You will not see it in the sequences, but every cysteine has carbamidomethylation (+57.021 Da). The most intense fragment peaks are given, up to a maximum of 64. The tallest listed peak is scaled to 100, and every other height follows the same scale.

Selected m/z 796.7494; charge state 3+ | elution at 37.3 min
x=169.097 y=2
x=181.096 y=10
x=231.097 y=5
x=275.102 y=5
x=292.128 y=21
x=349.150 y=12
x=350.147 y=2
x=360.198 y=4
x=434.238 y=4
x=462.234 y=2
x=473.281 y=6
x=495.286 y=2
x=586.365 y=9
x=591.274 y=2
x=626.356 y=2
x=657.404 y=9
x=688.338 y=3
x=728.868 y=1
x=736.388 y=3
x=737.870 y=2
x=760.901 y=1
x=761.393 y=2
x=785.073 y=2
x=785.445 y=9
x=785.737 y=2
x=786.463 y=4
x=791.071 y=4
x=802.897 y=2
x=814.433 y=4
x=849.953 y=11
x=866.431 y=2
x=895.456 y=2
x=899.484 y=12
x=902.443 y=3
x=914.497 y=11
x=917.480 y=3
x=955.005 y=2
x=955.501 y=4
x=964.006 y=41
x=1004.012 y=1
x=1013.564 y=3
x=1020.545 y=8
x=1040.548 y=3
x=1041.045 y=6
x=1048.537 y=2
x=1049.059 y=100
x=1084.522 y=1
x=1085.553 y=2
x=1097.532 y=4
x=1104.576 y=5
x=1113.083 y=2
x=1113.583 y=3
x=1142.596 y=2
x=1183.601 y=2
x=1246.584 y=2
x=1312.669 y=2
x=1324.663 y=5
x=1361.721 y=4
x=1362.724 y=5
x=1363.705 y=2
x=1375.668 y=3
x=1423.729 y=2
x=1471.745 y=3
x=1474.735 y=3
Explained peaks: b2-NH3 (275.102); b2 (292.128); b3 (349.150); y3 (360.198); a4 (434.238); b4 (462.234); y4 (473.281); y5 (586.365); b5 (591.274); y6 (657.404); b12++ (688.338); b13-H2O++ (728.868); y13++ (736.388); b13++ (737.870); precursor-NH3+++ (791.071); y14++ (814.433); y15++ (849.953); b15++ (866.431); y16++ (899.484); y8 (914.497); b8 (917.480); y17-H2O++ (955.005); y17-NH3++ (955.501); y17++ (964.006); y9 (1013.564); y18++ (1020.545); y19-NH3++ (1040.548); y19-NH3++ isotope (1041.045); y19++ (1049.059); y20-NH3++ (1104.576); y20++ (1113.083); y20++ isotope (1113.583); b12 (1375.668); y13 (1471.745); b13 (1474.735)
Putative IDs:
- YQGIEVARPTMEVEQALLNAR | 0.99
PTMs: none; Calculated monoisotopic mass: 2387.2267 Da; Error: -0.1 ppm; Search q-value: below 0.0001; Protein match: 2-phospho-L-lactate transferase (cofD, A0A0D8FXU7); Residues: 176-196; Species: Ferrimicrobium acidiphilum; Observed mass: 2387.226 Da

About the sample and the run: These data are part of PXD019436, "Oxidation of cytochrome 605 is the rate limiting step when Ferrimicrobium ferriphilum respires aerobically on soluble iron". Species sampled: Ferrimicrobium acidiphilum DSM 19497. Conditions of this sample: strain: DSM 19497; material: cells. The protease here was trypsin. Precursors were fragmented using HCD; instrument: Orbitrap Fusion.